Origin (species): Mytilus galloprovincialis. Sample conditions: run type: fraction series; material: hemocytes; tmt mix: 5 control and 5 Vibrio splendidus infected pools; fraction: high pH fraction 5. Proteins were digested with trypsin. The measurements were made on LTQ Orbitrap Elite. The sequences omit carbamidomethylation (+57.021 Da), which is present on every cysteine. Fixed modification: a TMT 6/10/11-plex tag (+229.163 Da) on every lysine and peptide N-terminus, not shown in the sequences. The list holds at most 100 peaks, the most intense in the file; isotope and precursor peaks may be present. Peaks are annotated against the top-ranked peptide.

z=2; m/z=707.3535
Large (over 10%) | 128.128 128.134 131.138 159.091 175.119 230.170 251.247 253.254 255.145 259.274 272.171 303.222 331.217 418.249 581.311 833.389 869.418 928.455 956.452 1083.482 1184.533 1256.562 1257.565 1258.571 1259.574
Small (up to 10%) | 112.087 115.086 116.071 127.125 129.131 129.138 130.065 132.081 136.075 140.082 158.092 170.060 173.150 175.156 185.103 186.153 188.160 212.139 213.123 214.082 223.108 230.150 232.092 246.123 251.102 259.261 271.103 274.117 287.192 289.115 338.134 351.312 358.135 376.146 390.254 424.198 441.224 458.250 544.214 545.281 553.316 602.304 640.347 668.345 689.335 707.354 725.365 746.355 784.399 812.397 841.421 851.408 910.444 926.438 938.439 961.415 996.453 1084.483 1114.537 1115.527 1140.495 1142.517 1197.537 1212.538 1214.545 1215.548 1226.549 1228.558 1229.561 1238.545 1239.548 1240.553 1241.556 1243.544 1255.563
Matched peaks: 175.119 = y1 | 272.171 = y2 | 458.250 = y3 | 545.281 = y4 | 602.304 = y5 | 689.335 = y6 | 746.355 = y7 | 833.389 = y8 | 996.453 = y9 | 1083.482 = y10 | 331.217 = b1 | 418.249 = b2 | 581.311 = b3 | 668.345 = b4 | 725.365 = b5 | 812.397 = b6 | 869.418 = b7 | 956.452 = b8 | 158.092 = y1-NH3 | 255.145 = y2-NH3 | 441.224 = y3-NH3 | 851.408 = b7-H2O | 938.439 = b8-H2O | 303.222 = a1 | 390.254 = a2 | 553.316 = a3 | 640.347 = a4 | 784.399 = a6 | 841.421 = a7 | 928.455 = a8 | 707.354 = precursor²⁺ | 214.082 = internal-SGS-H2O | 223.108 = internal-SY-CO | 232.092 = internal-SGS | 246.123 = internal-SW-CO | 251.102 = internal-SY | 274.117 = internal-SW | 289.115 = internal-SGSG | 338.134 = internal-SYS | 112.087 = R-NH3 immonium | 136.075 = Y immonium | 159.091 = W immonium | 230.170 = cleaved tag | 127.125 = reporter | 128.128 = reporter | 128.134 = reporter | 129.131 = reporter | 129.138 = reporter | 131.138 = reporter | 1084.483 = y10 13C
Peptide call: TSYSGSGSWPR 99%
Modified residues: only the fixed ones
Molecular formula: C59[13C]4H93N16[15N]O20
Precursor mass error: +2.6 ppm
Cleavages seen: 10 of 10
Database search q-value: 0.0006
Observed mass: 1412.692 Da
Order not fixed by the main ion series: none